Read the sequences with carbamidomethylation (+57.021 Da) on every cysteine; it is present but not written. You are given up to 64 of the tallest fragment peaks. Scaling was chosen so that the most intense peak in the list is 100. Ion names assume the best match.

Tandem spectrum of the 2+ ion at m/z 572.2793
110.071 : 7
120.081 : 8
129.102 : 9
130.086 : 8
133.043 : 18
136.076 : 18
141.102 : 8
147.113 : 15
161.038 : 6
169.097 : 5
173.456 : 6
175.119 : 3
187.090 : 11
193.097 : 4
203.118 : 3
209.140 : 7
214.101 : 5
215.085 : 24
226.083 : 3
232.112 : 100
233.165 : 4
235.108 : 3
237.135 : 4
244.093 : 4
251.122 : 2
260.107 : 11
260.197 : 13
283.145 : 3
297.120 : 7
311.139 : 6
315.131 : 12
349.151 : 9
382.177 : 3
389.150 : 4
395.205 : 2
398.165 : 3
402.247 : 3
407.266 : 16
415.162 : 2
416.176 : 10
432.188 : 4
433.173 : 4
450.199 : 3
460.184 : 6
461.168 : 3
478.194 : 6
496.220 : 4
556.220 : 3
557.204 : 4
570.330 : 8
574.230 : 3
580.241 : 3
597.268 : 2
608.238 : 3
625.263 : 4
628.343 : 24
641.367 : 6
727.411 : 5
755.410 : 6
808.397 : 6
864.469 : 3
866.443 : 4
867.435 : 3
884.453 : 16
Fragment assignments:
ion	m/z
y1 +K	147.113
y2 +I	260.197
y3 +F	407.266
y4 +Y	570.330
y5 +A	641.367
y6 +N	755.410
y7 +E	884.453
b2 +CV	260.107
b3 +E	389.150
b5 +NA	574.230
y1-H2O	129.102
y1-NH3	130.086
y7-H2O	866.443
b5-H2O	556.220
b5-NH3	557.204
a1	133.043
a2	232.112
internal-EN-H2O	226.083
internal-AY	235.108
internal-EN	244.093
internal-YF-CO	283.145
internal-ENA-H2O	297.120
internal-YF	311.139
internal-ENA	315.131
internal-NAY	349.151
internal-AYF	382.177
internal-ENAY	478.194
internal-NAYF	496.220
imm(F)	120.081
imm(Y)	136.076
Proposed sequence: CVENAYFIK (prob. 99%)
Mods: only the fixed ones
Molecular formula: C52H78N12O15S
Monoisotopic mass: 1142.5430 Da
Matched intensity: 63%
Bonds covered: 7 of 8
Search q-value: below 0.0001
Source protein: Tyrosine phenol-lyase (tpl, Q8RHM6)
Position in protein: 221-229
Measured neutral mass: 1142.544 Da
Residues whose order the peaks leave open: C1-V2

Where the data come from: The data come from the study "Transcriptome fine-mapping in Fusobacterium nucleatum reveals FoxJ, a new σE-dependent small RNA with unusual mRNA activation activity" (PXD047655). Sample: Fusobacterium nucleatum subsp. nucleatum ATCC 23726. The protease used was trypsin. Measured on Orbitrap Fusion (HCD).